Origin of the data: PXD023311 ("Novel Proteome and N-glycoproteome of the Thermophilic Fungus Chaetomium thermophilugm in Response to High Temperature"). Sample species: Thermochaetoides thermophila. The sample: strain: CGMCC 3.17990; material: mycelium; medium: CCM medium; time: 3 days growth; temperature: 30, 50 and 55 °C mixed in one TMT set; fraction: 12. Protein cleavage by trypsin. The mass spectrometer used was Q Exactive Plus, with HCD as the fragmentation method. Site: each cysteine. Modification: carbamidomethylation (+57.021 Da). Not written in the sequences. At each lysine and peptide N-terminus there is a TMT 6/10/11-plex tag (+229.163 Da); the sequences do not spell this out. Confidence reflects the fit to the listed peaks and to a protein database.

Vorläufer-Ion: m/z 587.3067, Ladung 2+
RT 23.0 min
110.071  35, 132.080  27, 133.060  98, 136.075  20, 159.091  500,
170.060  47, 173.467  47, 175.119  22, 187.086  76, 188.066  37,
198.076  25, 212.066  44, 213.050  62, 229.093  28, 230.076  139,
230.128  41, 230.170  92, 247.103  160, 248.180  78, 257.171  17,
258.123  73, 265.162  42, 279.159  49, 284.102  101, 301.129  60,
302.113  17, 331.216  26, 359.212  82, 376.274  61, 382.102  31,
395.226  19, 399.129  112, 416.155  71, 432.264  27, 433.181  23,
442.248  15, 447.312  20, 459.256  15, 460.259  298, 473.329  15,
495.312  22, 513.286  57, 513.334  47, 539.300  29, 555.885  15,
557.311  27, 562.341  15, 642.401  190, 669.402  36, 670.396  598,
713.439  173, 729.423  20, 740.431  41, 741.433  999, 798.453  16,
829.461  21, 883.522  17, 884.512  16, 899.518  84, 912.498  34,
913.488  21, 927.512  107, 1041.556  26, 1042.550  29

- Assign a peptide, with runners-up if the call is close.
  {"ETPIAWNN": "secure"}

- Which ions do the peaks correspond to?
  y1 at 133.060, imm. W at 159.091, y2-H2O at 229.093, y2-NH3 at 230.076, internal-AW-CO at 230.128, whole tag at 230.170, y2 at 247.103, internal-AW at 258.123, internal-WN at 301.129, a1 at 331.216, b1 at 359.212, y3-NH3 at 416.155, a2 at 432.264, y3 at 433.181, b2-H2O at 442.248, b2 at 460.259, b3-H2O at 539.300, b3 at 557.311, a4 at 642.401, b4 at 670.396, a5 at 713.439, b5 at 741.433, a6 at 899.518, b6 at 927.512, b7 at 1041.556

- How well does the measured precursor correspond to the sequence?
  Error in ppm: -3.4 (calculated m/z 587.3087).

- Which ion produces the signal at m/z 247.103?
  m/z 247.103, ion y2, the last 2 residues (NN), charge 1+.